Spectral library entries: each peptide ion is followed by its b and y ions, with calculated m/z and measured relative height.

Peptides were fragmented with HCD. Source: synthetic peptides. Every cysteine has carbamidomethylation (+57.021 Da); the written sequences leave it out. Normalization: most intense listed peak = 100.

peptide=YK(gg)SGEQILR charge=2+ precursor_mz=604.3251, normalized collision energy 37
175.119	13	y1
288.203	5	y2
340.156	1	b5 2+
401.287	3	y3
406.208	3	b2
493.241	2	b3
522.793	2	y8 2+
529.346	8	y4
658.388	2	y5
715.410	21	y6
802.442	100	y7
1044.580	9	y8

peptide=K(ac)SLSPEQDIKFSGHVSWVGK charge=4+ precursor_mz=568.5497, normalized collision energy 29
147.113	7	y1
204.134	14	y2
258.145	30	b2
303.203	7	y3
371.229	12	b3
406.724	3	y7 2+
448.919	11	y12 3+
458.261	14	b4
529.947	5	y14 3+
532.939	5	b14 3+
552.285	10	y10 2+
572.962	2	y15 3+
576.314	24	y5
605.313	100	y16 3+
616.333	13	y11 2+
634.323	54	y17 3+
672.018	8	y18 3+
672.875	11	y12 2+
675.382	13	y6
684.356	5	b6
701.029	9	y19 3+
730.388	11	y13 2+
794.418	17	y14 2+
858.939	10	y15 2+
907.465	35	y16 2+
927.442	3	b8
950.981	16	y17 2+
956.495	3	y9
1103.563	8	y10

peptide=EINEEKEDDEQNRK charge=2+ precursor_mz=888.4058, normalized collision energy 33
243.134	15	b2
303.214	10	y2
357.177	22	b3
417.257	14	y3
486.219	20	b4
545.315	27	y4
581.278	21	y9 2+
615.262	16	b5
645.800	19	y10 2+
674.358	68	y5
710.321	21	y11 2+
767.342	85	y12 2+
789.385	56	y6
815.353	56	b13 2+
823.884	34	y13 2+
872.400	14	b7
904.412	60	y7
987.427	23	b8
1033.454	100	y8
1102.453	21	b9
1161.549	67	y9
1290.592	58	y10
1419.635	15	y11
1533.678	27	y12

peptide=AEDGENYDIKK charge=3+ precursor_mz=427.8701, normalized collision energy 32
147.113	73	y1
194.650	8	y3 2+
201.087	100	b2
252.163	3	y4 2+
275.208	100	y2
316.114	8	b3
333.695	8	y5 2+
373.135	5	b4
388.292	65	y3
390.716	19	y6 2+
455.237	8	y7 2+
483.748	43	y8 2+
502.178	3	b5
503.319	78	y4
541.262	41	y9 2+
605.783	5	y10 2+
666.382	70	y5
780.425	89	y6
909.468	14	y7
966.489	16	y8
1081.516	3	y9

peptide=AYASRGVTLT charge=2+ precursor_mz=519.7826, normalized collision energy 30
120.066	68	y1
233.150	19	y2
235.108	37	b2
306.145	6	b3
334.197	3	y3
353.188	5	b7 2+
403.711	7	b8 2+
484.264	2	y9 2+
549.278	8	b5
606.299	6	b6
705.368	34	b7
733.420	21	y7
804.457	100	y8
806.416	76	b8
919.500	44	b9
967.521	4	y9

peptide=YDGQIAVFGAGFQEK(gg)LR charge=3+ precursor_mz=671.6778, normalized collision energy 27
175.119	18	y1
279.098	56	b2
288.203	20	y2
336.119	12	b3
464.178	33	b4
467.759	16	y6 2+
496.270	13	y7 2+
530.341	17	y3
531.788	14	y8 2+
560.299	34	y9 2+
577.262	24	b5
633.833	100	y10 2+
648.299	14	b6
659.383	41	y4
683.367	32	y11 2+
718.886	74	y12 2+
747.367	40	b7
775.428	40	y13 2+
787.442	67	y5
867.968	41	y15 2+
925.481	19	y16 2+
934.510	32	y6
951.457	19	b9
991.532	78	y7
1062.569	32	y8
1119.591	68	y9
1266.659	60	y10

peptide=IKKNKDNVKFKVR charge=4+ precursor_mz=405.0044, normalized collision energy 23
445.782	7	y7 2+
459.277	71	y11 3+
501.975	100	y12 3+
503.296	14	y8 2+
549.351	7	y4

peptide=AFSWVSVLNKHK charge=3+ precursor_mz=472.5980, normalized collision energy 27
147.113	5	y1
219.113	19	b2
284.172	8	y2
306.145	3	b3
412.267	2	y3
413.251	6	y7 2+
462.785	18	y8 2+
526.310	11	y4
555.825	17	y9 2+
599.341	100	y10 2+
639.394	10	y5
672.875	16	y11 2+
738.462	4	y6
825.494	28	y7
924.562	17	y8

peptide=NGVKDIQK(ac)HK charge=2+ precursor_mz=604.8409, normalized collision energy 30
147.113	21	y1
172.072	43	b2
271.140	50	b3
284.172	26	y2
454.277	22	y3
469.775	65	y7 2+
514.262	19	b5
519.309	15	y8 2+
531.788	35	b9 2+
547.819	30	y9 2+
582.336	22	y4
627.346	7	b6
695.420	34	y5
810.447	70	y6
925.510	30	b8
938.542	100	y7
1062.569	13	b9

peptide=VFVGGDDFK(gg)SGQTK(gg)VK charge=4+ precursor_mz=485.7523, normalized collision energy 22
147.113	12	y1
246.181	16	y2
247.144	86	b2
346.213	7	b3
431.243	11	y7 2+
488.319	15	y3
532.266	22	y13 3+
552.312	28	y8 2+
565.288	87	y14 3+
565.609	64	b14 3+
575.282	6	b6
589.367	33	y4
614.311	11	y15 3+
625.846	17	y9 2+
683.360	8	y10 2+
690.309	13	b7
740.873	17	y11 2+
769.384	21	y12 2+
797.895	100	y13 2+
861.479	11	y7

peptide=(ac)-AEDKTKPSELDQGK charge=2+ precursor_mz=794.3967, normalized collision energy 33
147.113	8	y1
204.134	29	y2
243.098	10	b2
332.193	31	y3
358.124	5	b3
447.220	21	y4
486.219	11	b4
501.267	3	y9 2+
560.304	14	y5
587.267	29	b5
615.838	19	y11 2+
628.804	5	b11 2+
673.352	10	y12 2+
689.346	4	y6
692.833	2	b12 2+
715.362	15	b6
721.344	2	b13 2+
737.873	3	y13 2+
776.378	10	y7
812.415	2	b7
873.431	100	y8
1001.526	25	y9
1028.490	7	b9
1102.574	23	y10
1141.573	5	b10
1230.669	4	y11
1256.600	11	b11
1345.696	3	y12
1384.659	4	b12

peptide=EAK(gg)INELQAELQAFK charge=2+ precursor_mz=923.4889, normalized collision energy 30
147.113	10	y1
201.087	2	b2
294.181	21	y2
365.218	28	y3
443.225	81	b3
493.277	27	y4
556.309	23	b4
606.361	25	y5
620.812	2	b10 2+
670.352	4	b5
735.404	23	y6
799.394	8	b6
806.441	42	y7
823.449	24	y13 2+
858.968	5	y14 2+
912.479	7	b7
934.499	44	y8
1040.537	5	b8
1047.583	50	y9
1111.574	4	b9
1176.626	31	y10
1240.617	2	b10
1290.669	100	y11
1353.701	2	b11
1403.753	50	y12
1481.759	2	b12

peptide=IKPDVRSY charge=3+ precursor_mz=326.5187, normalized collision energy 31
182.081	11	y1
227.637	3	b4 2+
242.186	4	b2
269.113	7	y2
368.685	32	y6 2+
425.214	31	y3
432.732	39	y7 2+
454.266	3	b4
524.283	100	y4
639.310	43	y5
736.362	99	y6

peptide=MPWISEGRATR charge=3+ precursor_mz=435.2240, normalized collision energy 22
229.101	4	b2
280.667	9	y5 2+
388.704	12	y7 2+
415.180	3	b3
445.246	20	y8 2+
538.286	55	y9 2+
586.812	100	y10 2+